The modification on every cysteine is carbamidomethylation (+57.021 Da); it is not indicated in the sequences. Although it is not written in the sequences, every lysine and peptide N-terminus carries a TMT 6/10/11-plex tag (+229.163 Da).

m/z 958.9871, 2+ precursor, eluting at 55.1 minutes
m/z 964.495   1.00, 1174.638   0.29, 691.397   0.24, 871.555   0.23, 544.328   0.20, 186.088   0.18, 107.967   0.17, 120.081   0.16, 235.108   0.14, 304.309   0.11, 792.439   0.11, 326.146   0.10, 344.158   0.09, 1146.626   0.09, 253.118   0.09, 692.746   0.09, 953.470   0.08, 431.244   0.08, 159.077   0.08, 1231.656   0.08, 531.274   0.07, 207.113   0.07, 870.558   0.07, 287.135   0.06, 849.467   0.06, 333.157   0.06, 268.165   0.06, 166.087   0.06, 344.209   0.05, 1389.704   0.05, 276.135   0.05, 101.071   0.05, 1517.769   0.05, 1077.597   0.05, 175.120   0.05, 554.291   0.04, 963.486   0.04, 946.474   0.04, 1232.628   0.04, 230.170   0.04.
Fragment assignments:
immonium Q: 101.07
immonium F: 120.08
int. TG: 159.08
y1: 166.09
int. GQ: 186.09
tag ion: 230.17
y2-H2O: 235.11
y2: 253.12
int. PLG: 268.17
int. QF: 276.14
int. TGQ: 287.14
int. GQF: 333.16
int. GTGQ: 344.16
b1: 344.21
b2: 431.24
b3: 544.33
int. PLGTGQ: 554.29
b4: 691.40
b5: 792.44
b6: 849.47
b7-H2O: 946.47
y9: 953.47
b7: 964.50
a9: 1146.63
b9: 1174.64
b10: 1231.66
b12: 1389.70
b13: 1517.77
Rank 1: NSLFTGDPLGTGQFSF
Probability correct: 0.99
Modified residues: only the fixed ones | Theoretical neutral mass: 1915.9519 Da | Explained intensity: 77% | Protein's organism: Rattus norvegicus | Precursor neutral mass: 1915.960 Da | Residues whose order the peaks leave open: P8-L9, T11-G12

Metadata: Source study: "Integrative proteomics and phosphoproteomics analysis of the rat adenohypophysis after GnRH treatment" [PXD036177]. Source species: Rattus norvegicus. Adenohypophysis lysed in 8 M urea, reduced, alkylated, trypsin digested, TMT labelled, high-pH reverse-phase fractionated, IMAC phosphopeptide enrichment; EASY-nLC 1200 nanoLC coupled to Q Exactive HF-X, DDA, MaxQuant. Conditions of this sample: material: adenohypophysis; multiplexed conditions: negative control and GnRH (gonadorelin) treated. Proteins were proteolysed with trypsin. Fragmentation type: HCD.